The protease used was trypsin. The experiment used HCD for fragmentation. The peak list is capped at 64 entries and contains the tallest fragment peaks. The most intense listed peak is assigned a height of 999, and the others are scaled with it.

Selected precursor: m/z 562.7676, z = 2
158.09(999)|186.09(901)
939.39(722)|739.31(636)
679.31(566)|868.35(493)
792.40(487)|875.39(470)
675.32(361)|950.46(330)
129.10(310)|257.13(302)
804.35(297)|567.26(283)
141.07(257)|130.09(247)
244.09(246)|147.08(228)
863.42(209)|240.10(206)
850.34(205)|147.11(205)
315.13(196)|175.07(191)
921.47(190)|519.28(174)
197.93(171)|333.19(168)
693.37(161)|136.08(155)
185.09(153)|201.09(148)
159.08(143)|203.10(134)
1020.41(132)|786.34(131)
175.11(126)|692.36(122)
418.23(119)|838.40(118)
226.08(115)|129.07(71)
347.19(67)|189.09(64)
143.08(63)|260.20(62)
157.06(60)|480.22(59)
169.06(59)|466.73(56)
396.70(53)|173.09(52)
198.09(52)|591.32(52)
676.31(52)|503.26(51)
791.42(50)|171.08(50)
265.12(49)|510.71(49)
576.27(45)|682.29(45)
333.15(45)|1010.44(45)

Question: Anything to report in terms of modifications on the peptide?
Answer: Yes - carbamidomethylation on C6.

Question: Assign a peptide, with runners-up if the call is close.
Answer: SSSALC[Carbamidomethyl]TAAEK, 99%

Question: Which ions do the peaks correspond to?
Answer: 679.31 y6 | 792.40 y7 | 950.46 y9 | 129.10 y1-H2O | 130.09 y1-NH3 | 244.09 b3-H2O | 147.08 a2 | 863.42 y8 | 147.11 y1 | 315.13 b4-H2O | 175.07 b2 | 519.28 y5 | 418.23 y4 | 347.19 y3 | 157.06 b2-H2O | 466.73 y9-H2O(2+) | 396.70 y7(2+)